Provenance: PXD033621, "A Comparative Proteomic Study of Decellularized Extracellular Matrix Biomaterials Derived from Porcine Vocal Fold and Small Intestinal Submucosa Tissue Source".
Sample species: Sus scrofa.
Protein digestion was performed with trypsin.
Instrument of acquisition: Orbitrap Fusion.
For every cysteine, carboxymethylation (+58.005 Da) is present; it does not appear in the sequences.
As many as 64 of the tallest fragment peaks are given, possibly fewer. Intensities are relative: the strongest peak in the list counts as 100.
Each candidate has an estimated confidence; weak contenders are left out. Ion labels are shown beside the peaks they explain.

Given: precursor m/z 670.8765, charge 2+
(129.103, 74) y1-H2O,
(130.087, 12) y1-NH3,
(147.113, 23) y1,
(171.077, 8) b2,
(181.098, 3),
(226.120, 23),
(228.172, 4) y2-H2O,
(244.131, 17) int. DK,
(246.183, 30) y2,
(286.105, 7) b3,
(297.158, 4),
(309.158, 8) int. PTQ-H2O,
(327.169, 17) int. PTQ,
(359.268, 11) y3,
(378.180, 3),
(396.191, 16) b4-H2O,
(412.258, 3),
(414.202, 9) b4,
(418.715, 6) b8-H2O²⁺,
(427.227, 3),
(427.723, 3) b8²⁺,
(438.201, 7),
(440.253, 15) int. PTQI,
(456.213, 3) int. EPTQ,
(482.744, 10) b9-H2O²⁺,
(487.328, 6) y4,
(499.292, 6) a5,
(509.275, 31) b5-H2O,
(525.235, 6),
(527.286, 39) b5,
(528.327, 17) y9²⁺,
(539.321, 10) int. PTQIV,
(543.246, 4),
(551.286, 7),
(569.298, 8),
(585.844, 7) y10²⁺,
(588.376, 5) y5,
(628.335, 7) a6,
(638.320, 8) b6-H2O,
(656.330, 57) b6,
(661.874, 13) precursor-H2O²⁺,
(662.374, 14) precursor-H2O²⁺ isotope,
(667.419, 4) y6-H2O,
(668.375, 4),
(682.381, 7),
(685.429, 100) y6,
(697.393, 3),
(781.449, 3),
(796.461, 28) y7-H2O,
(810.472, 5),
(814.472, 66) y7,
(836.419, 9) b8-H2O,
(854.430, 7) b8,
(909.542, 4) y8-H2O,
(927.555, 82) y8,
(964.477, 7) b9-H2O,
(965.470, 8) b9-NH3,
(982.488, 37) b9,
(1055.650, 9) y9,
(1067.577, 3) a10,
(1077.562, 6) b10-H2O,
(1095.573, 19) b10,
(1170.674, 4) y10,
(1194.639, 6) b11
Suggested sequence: (fo)-AADKLEPTQIVK, 85%
Modifications: formylation on the N-terminus
Matched intensity: 90%
Backbone bonds with an ion: 10 of 11
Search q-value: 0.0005
Protein: BPI fold containing family B member 1 (BPIFB1, A0A4X1T1S8)
Order not fixed by the main ion series: A1-A2